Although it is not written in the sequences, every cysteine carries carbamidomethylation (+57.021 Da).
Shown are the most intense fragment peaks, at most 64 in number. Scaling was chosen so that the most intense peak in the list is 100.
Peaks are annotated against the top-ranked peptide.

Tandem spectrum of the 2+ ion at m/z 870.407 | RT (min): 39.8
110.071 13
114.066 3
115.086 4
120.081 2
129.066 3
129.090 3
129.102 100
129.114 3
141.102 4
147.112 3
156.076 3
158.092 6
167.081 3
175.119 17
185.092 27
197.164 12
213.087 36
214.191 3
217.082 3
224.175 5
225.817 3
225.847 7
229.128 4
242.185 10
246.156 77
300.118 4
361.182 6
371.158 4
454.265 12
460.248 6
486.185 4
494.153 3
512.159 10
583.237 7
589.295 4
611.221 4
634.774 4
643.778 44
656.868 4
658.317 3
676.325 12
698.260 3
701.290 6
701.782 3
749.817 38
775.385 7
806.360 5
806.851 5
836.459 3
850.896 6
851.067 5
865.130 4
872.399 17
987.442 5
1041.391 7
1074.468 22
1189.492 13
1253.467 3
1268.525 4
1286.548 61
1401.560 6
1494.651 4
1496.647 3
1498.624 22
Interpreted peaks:
* 175.12 = y1
* 246.16 = y2
* 361.18 = y3
* 460.25 = y4
* 589.30 = y5
* 676.33 = y6
* 775.39 = y7
* 987.44 = y9
* 1074.47 = y10
* 1189.49 = y11
* 1286.55 = y12
* 643.78 = y12^2
* 1401.56 = y13
* 701.29 = y13^2
* 1498.62 = y14
* 749.82 = y14^2
* 806.36 = y15^2
* 242.19 = b2
* 454.27 = b4
* 1494.65 = b14
* 158.09 = y1-17
* 229.13 = y2-17
* 658.32 = y6-18
* 1268.53 = y12-18
* 634.77 = y12-18^2
* 224.18 = b2-18
* 214.19 = a2
* 185.09 = internal-PD-28
* 213.09 = internal-PD
* 217.08 = internal-SE
* 300.12 = internal-PDS
* 512.16 = internal-PDSDD(-18.01)
* 129.11 = imm. R
Likeliest peptide: KIPDPDSDD(-18.01)VSEVDAR
Certainty: 0.85
Competing matches: something else (0.15)
Mods: dehydration on D9
Molecular formula: C72H114N20O30
Calculated mass: 1738.8010 Da
Share of listed intensity explained: 67%
Protein match: SWI/SNF-related matrix-associated actin-dependent regulator of chromatin subfamily A member 4 (SMARCA4, P51532)
Position in protein: 689-704
Order taken from the database: D8-D9

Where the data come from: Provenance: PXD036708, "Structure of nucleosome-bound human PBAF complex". Sample species: Homo sapiens. Sample conditions: strain: Expi293F; material: purified recombinant PBAF complex bound to acetylated nucleosome; treatment: DSS cross-linking with ADP-BeF3. Protease for the digest: trypsin. Acquired on Q Exactive with HCD.